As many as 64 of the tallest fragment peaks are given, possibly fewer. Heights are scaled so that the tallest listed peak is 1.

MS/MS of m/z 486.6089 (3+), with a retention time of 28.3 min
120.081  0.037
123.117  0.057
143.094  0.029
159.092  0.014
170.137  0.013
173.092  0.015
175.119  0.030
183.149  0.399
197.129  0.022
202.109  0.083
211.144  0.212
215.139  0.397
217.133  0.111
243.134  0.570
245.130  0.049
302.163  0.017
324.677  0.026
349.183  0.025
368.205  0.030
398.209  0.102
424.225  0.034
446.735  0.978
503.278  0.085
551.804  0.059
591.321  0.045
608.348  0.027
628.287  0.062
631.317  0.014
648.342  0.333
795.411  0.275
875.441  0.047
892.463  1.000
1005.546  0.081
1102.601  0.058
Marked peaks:
y1 +R: 175.119
y3 +SS: 349.183
y5 +GK[Carbamidomethyl]: 591.321
y6 +G: 648.342
y6^2: 324.677
y7 +F: 795.411
y7^2: 398.209
y8 +P: 892.463
y8^2: 446.735
y9 +L: 1005.546
y9^2: 503.278
y10 +P: 1102.601
y10^2: 551.804
y10^3: 368.205
y11^2 +I: 608.348
b2 +IE: 243.134
y6-NH3: 631.317
y8-NH3: 875.441
a2: 215.139
IP-CO internal: 183.149
IP internal: 211.144
PF-CO internal: 217.133
PF internal: 245.130
Imm-F: 120.081
Best candidate: IEIPLPFGGK[Carbamidomethyl]SSR
Certainty: leaning, 75%

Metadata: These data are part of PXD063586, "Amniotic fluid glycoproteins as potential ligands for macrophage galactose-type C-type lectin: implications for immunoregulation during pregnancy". The sample was obtained from Homo sapiens. Recorded for this sample: material: amniotic fluid. enzyme=trypsin. Acquisition instrument: Orbitrap Exploris 480.